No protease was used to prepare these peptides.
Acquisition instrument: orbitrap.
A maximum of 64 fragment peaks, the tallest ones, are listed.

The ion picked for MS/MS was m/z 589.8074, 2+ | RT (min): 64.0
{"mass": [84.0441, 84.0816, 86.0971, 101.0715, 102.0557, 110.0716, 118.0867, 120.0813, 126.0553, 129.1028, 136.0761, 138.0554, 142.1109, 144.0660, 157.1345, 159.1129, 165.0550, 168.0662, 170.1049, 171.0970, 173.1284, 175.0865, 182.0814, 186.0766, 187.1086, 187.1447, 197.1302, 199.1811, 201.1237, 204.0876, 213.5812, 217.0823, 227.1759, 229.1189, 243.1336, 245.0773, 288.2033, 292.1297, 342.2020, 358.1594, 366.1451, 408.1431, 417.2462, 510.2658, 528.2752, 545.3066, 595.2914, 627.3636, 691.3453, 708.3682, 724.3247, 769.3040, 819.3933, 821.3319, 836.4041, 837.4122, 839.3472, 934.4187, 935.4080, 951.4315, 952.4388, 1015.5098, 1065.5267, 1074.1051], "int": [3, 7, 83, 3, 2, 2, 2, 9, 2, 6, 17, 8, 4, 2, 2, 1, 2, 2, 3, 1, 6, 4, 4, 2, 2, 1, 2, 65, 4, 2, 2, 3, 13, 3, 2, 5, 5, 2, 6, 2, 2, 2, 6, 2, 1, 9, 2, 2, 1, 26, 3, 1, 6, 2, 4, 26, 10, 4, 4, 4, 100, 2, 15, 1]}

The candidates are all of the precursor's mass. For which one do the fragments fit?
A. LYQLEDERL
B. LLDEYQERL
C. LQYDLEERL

LLDEYQERL, option B.

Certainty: 99%
Peaks accounted for:
imm(E-H2O) 84.04
imm(L/I) 86.10
imm(Q) 101.07
imm(E) 102.06
imm(Y) 136.08
a2 199.18
internal LD-CO 201.12
internal DE-CO 217.08
b2 227.18
internal LD 229.12
internal DE 245.08
y2 288.20
internal YQ 292.13
b3 342.20
internal LDE 358.16
internal DEY 408.14
y3 417.25
y4-NH3 528.28
y4 545.31
y5-NH3 691.35
y5 708.37
y6-H2O 819.39
y6 837.41
y7-NH3 935.41
y7 952.44
y8 1065.53